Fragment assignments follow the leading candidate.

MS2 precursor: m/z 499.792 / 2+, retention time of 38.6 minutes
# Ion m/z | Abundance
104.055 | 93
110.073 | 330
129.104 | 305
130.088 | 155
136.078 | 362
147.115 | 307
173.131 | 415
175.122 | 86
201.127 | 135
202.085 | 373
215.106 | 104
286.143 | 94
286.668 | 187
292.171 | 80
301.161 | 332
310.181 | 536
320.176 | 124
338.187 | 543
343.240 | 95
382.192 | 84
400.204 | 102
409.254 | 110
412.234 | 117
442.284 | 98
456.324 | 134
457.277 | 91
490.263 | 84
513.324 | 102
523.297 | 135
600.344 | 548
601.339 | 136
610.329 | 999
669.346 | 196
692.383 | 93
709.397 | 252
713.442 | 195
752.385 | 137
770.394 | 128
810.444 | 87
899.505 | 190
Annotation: y7 at 713.44 | y9 at 899.51 | b2 at 215.11 | y5 at 513.32 | y4 at 442.28 | b3 at 286.14 | y1 at 175.12 | y6-NH3^2 at 292.17
ID: VN[Deamidated]AISAGPIR
Chance of being right: 95%
Modifications: deamidation on N2; Chemical formula: C43H75N13O14; Monoisotopic mass: 997.5556 Da; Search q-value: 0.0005; Taxon: Brochothrix thermosphacta; Observed mass: 997.569 Da

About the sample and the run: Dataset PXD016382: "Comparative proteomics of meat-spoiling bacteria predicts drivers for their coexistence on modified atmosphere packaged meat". Conditions of this sample: material: bacterial cells; medium: meat simulation medium; time: exponential growth phase. Peptides were generated by digestion with trypsin. Acquisition: HCD on Q Exactive HF-X.